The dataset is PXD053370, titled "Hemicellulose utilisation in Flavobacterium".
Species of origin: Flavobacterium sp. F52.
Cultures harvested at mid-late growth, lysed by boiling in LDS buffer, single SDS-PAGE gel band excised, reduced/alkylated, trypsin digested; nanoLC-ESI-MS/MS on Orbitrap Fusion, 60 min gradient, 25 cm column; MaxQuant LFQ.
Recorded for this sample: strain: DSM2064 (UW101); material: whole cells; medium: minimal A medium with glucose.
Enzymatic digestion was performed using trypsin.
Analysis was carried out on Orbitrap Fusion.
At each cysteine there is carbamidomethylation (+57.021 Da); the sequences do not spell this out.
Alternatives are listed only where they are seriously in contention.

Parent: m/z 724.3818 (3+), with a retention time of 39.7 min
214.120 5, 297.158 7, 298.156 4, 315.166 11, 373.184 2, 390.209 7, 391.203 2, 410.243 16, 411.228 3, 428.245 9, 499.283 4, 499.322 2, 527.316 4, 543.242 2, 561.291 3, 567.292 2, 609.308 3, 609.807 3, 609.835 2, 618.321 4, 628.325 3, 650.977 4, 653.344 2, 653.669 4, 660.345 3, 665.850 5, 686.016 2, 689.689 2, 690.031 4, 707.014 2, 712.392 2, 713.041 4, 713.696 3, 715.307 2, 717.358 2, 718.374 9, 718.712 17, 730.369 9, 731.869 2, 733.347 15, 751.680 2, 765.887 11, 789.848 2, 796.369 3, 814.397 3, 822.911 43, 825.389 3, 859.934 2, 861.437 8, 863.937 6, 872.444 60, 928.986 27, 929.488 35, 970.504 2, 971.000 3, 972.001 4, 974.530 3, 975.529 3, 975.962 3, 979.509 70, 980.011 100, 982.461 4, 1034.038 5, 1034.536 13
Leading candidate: NVTIVNAELDQLKDLDNTR, probability 0.99
Calculated monoisotopic mass: 2170.1230 Da | Error: +0.3 ppm | Share of listed intensity explained: 84% | Bonds covered: 13 of 18
What each peak is:
214.120 5 [b2], 297.158 7 [b3-H2O], 298.156 4 [?], 315.166 11 [b3], 373.184 2 [y3-NH3], 390.209 7 [y3], 391.203 2 [?], 410.243 16 [b4-H2O], 411.228 3 [b4-NH3], 428.245 9 [b4], 499.283 4 [?], 499.322 2 [a5], 527.316 4 [b5], 543.242 2 [?], 561.291 3 [?], 567.292 2 [?], 609.308 3 [y10++], 609.807 3 [y10++ 13C], 609.835 2 [?], 618.321 4 [y5], 628.325 3 [?], 650.977 4 [?], 653.344 2 [y17+++], 653.669 4 [?], 660.345 3 [?], 665.850 5 [y11++], 686.016 2 [?], 689.689 2 [?], 690.031 4 [?], 707.014 2 [?], 712.392 2 [b7], 713.041 4 [?], 713.696 3 [?], 715.307 2 [?], 717.358 2 [?], 718.374 9 [parent-H2O+++], 718.712 17 [parent-NH3+++], 730.369 9 [y12++], 731.869 2 [?], 733.347 15 [y6], 751.680 2 [?], 765.887 11 [y13++], 789.848 2 [?], 796.369 3 [?], 814.397 3 [y14-NH3++], 822.911 43 [y14++], 825.389 3 [?], 859.934 2 [?], 861.437 8 [y7], 863.937 6 [y15-NH3++], 872.444 60 [y15++], 928.986 27 [y16++], 929.488 35 [y16++ 13C], 970.504 2 [y17-H2O++], 971.000 3 [y17-NH3++], 972.001 4 [?], 974.530 3 [y8], 975.529 3 [y8 13C], 975.962 3 [?], 979.509 70 [y17++], 980.011 100 [y17++ 13C], 982.461 4 [?], 1034.038 5 [?], 1034.536 13 [?]